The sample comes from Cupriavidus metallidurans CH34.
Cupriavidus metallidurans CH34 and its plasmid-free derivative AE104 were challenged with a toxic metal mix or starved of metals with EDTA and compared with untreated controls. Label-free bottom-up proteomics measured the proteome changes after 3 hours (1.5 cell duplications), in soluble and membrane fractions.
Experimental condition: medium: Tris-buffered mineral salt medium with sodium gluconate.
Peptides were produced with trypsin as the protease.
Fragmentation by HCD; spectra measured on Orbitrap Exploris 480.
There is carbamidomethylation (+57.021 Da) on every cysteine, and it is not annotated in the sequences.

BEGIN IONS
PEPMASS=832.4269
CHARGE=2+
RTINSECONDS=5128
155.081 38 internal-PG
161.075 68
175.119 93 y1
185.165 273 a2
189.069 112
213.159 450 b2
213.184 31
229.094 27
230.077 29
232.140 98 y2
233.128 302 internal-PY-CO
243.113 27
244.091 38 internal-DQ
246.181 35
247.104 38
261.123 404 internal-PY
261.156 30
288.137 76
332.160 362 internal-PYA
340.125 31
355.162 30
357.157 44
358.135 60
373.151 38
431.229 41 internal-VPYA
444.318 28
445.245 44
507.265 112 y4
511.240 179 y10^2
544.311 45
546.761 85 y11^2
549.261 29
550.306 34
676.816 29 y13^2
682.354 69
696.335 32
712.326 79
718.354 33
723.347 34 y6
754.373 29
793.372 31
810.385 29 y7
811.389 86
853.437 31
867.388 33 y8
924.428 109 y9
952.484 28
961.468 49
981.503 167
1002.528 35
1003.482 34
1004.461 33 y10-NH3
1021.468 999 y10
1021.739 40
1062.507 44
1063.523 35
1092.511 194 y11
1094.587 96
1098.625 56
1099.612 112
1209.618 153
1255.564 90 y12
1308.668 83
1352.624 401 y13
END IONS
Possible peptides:
1. LVVPYAPGGSTDQFGR, very high
Modifications: none; Elemental formula: C75H114N20O23; Precursor error: +1.6 ppm; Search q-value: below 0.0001; Source protein: Extra-cytoplasmic Solute Receptor (bug, Q1LIE0); Position in protein: 33-48; Observed mass: 1662.839 Da